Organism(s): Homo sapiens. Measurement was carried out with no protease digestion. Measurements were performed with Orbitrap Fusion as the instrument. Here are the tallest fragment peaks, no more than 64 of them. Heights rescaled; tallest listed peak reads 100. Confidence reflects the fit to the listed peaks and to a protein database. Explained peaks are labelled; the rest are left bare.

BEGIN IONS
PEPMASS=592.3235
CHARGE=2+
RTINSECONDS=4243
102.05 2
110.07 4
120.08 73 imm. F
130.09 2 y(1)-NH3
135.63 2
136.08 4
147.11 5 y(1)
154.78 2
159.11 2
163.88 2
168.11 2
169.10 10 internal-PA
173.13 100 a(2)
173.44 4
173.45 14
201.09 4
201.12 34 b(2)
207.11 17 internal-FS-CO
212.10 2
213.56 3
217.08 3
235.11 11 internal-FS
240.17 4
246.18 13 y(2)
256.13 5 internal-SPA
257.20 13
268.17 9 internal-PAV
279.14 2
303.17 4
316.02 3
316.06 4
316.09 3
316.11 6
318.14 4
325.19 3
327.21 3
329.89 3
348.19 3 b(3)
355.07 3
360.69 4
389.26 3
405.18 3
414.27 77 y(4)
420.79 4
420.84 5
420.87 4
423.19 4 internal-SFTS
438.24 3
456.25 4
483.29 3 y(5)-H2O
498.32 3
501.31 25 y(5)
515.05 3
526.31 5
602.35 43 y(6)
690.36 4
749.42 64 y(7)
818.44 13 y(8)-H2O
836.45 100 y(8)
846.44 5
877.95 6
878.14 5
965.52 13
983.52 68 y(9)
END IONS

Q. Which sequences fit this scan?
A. SLFSFTSPAVK - almost certain, 99%

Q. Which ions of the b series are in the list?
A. b2 and b3.

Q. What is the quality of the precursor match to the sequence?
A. A theoretical m/z of 592.3215 puts the error at +3.4 ppm.

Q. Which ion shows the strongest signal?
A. m/z 836.45 is identified as y(8), representing the last 8 residues (SFTSPAVK), charge 1+.